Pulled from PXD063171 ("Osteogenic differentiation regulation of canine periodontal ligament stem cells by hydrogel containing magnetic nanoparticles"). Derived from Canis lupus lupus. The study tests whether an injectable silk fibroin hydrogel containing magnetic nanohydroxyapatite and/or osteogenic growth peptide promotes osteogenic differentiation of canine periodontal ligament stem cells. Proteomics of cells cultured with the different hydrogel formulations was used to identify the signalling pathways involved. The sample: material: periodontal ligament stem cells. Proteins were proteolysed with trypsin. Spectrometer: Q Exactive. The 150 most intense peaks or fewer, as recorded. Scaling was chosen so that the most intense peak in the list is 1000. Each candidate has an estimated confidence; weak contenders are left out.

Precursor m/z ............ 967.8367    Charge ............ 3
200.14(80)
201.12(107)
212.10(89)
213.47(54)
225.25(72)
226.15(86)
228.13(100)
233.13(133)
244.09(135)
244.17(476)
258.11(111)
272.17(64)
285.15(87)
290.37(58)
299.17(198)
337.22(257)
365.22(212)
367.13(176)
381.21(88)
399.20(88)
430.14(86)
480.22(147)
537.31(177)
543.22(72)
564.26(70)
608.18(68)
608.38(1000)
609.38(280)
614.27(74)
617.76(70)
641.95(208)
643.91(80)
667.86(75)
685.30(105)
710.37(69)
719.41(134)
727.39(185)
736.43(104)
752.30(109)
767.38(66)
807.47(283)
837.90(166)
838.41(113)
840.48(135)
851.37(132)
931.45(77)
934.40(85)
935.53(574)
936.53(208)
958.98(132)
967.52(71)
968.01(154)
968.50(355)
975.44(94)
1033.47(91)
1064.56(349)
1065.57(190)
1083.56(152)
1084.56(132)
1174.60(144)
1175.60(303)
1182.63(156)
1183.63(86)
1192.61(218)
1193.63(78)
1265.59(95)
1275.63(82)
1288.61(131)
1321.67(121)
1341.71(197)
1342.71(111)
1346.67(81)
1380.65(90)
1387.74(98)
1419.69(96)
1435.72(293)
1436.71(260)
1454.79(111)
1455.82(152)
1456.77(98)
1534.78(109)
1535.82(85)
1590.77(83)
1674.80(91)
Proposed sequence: QVAVSELLENVGQVNEQEGAAQPGPIPK - 99%
Chemical formula: C125H205N35O44
Monoisotopic mass: 2900.4880 Da
Precursor mass error: +0.1 ppm
Explained intensity: 53%
Cleavages seen: 16 of 27
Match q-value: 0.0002
Observed mass: 2900.488 Da
Peaks accounted for: a2 (200.14) | y2-H2O (226.15) | b2 (228.13) | internal EN (244.09) | y2 (244.17) | internal EQ (258.11) | internal VGQ (285.15) | b3 (299.17) | internal PGPI (365.22) | b4-NH3 (381.21) | internal NVGQ (399.20) | y6 (608.38) | y6 isotope (609.38) | b7-NH3 (710.37) | y7-NH3 (719.41) | b7 (727.39) | y7 (736.43) | y8 (807.47) | b8 (840.48) | y10 (935.53) | y10 isotope (936.53) | y11 (1064.56) | y11 isotope (1065.57) | b10 (1083.56) | b10 isotope (1084.56) | y12-NH3 (1175.60) | b11 (1182.63) | b11 isotope (1183.63) | y12 (1192.61) | y13 (1321.67) | y14 (1435.72) | y15 (1534.78)